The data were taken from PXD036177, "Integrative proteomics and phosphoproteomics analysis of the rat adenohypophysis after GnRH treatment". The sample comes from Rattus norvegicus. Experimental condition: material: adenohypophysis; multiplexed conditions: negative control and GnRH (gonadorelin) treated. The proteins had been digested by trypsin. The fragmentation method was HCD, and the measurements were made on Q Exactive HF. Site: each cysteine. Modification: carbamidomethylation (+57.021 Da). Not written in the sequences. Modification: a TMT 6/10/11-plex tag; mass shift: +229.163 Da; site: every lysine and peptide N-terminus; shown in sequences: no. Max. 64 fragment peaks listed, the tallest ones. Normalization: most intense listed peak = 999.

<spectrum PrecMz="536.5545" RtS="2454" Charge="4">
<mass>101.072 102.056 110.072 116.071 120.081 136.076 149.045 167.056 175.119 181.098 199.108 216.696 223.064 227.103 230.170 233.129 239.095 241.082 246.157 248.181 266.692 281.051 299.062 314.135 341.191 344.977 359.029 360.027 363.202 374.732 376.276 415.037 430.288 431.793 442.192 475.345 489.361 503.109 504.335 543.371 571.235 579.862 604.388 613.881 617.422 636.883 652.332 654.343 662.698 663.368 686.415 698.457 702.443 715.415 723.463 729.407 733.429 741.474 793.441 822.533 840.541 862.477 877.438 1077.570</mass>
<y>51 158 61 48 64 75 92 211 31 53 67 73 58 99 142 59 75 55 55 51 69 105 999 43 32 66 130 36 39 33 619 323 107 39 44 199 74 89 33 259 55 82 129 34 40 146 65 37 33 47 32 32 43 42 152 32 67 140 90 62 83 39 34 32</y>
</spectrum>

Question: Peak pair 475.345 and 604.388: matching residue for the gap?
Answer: The two peaks differ by 129.043; this matches glutamate (E), residue mass 129.043.

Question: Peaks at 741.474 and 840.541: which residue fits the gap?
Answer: Between the peaks lies a gap of 99.067, matching valine (V), for which the residue mass is 99.068.

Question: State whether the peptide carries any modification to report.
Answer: No.

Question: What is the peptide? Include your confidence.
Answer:
1) TVLPTVPESQEEEVK (almost certain, 99%)

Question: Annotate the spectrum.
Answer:
- 376.28: y1
- 543.37: b3
- 475.35: y2
- 102.06: E immonium
- 723.46: b5-H2O
- 230.17: whole tag
- 741.47: b5
- 604.39: y3
- 430.29: b2
- 840.54: b6
- 733.43: y4
- 652.33: y9++
- 822.53: b6-H2O
- 571.24: PESQE internal
- 101.07: Q immonium
- 442.19: PESQ internal
- 314.14: PES internal
- 715.42: y4-H2O
- 862.48: y5
- 1077.57: y7

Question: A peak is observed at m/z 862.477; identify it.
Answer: The ion y5 gives the peak at m/z 862.477; it corresponds to the last 5 residues (EEEVK), charge 1+.

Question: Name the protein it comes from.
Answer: C3H1-type domain-containing protein (Zc3h11a, A0ABK0LL44), residues 114 to 128 (not unique: other genes encoding it, 2).